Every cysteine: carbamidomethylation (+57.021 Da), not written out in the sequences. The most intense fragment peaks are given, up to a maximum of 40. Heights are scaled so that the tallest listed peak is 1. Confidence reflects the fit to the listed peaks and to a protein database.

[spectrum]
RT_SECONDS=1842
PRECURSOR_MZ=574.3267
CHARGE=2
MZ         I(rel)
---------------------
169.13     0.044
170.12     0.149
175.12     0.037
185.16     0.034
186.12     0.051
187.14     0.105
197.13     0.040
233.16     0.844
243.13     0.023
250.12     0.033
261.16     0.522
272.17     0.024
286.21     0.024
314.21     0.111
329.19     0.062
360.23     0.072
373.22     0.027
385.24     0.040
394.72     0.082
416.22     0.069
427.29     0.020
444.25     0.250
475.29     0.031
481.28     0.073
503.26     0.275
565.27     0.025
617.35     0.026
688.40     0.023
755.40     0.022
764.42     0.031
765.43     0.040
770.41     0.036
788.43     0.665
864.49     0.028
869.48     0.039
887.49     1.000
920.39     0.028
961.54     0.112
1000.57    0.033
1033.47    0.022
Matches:
1) FIVK(hib)ASSGPR (prob. 85%)
Modifications: hydroxyisobutyrylation on K4 | Theoretical neutral mass: 1146.6397 Da | Backbone bonds with an ion: 8 of 9 | Measured neutral mass: 1146.639 Da
Assignments:
- y1+, 175.12
- y2+, 272.17
- y3+, 329.19
- y4+, 416.22
- y5+, 503.26
- y7+, 788.43
- y7++, 394.72
- y8+, 887.49
- y8++, 444.25
- y9+, 1000.57
- b2+, 261.16
- b3+, 360.23
- y7-H2O+, 770.41
- y8-H2O+, 869.48
- a2+, 233.16
- internal VK(hib)-CO, 286.21
- internal VK(hib), 314.21
- internal VK(hib)A, 385.24
- internal IVK(hib), 427.29

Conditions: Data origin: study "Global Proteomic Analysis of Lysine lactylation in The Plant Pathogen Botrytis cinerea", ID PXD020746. Conditions of this sample: organism: Botrytis cinerea; strain: B05.10; material: mycelium; genotype: wild type; medium: YEPD; extract: anti-lactyllysine enriched tryptic peptides. Proteolysis was carried out with trypsin. Instrument: Q Exactive HF (fragmentation by HCD).